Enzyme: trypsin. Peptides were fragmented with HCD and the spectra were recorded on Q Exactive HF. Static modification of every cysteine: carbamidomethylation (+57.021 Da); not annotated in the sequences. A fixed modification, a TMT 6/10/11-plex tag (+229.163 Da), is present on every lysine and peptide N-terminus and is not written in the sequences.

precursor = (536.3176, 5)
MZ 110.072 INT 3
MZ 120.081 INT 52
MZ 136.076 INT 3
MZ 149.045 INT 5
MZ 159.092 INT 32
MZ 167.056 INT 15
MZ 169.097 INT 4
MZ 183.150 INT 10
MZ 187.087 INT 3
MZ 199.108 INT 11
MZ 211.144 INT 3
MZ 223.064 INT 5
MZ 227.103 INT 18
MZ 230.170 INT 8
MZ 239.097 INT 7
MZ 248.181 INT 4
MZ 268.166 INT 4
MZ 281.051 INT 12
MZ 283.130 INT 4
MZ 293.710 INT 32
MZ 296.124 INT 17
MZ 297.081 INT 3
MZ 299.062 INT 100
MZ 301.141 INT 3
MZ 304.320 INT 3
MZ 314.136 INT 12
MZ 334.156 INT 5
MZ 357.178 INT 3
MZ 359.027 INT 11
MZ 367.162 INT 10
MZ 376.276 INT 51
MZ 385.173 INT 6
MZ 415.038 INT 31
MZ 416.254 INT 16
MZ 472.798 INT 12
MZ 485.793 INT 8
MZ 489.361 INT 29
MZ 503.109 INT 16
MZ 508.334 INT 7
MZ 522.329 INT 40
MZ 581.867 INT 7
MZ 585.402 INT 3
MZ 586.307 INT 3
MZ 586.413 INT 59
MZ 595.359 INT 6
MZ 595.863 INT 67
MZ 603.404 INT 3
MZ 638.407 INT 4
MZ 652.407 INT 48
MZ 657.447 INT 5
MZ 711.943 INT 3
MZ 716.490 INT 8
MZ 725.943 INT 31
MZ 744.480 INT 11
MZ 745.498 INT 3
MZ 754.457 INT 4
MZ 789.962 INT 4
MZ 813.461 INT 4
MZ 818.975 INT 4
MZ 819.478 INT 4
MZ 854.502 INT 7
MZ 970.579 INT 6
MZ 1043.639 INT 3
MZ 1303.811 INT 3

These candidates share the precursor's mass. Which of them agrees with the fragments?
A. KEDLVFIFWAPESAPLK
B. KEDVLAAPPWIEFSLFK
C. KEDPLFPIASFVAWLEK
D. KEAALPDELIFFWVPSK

KEDLVFIFWAPESAPLK, labeled A.

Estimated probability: 0.99
Interpreted peaks: 120.081 [imm(F)]; 159.092 [imm(W)]; 169.097 [internal AP]; 183.150 [internal PL-CO]; 199.108 [internal PE-CO]; 211.144 [internal PL]; 227.103 [internal PE]; 230.170 [whole tag]; 293.710 [y3^2+]; 296.124 [internal PES-H2O]; 314.136 [internal PES]; 334.156 [internal FW]; 376.276 [y1]; 385.173 [internal APES]; 416.254 [b3^2+]; 472.798 [b4^2+]; 485.793 [y7^2+]; 489.361 [y2]; 522.329 [b5^2+]; 586.413 [y3]; 595.863 [b6^2+]; 652.407 [b7^2+]; 657.447 [y4]; 725.943 [b8^2+]; 744.480 [y5]; 818.975 [b9^2+]; 819.478 [b9^2+ isotope]; 854.502 [b10^2+]; 970.579 [y7]; 1043.639 [b5]; 1303.811 [b7]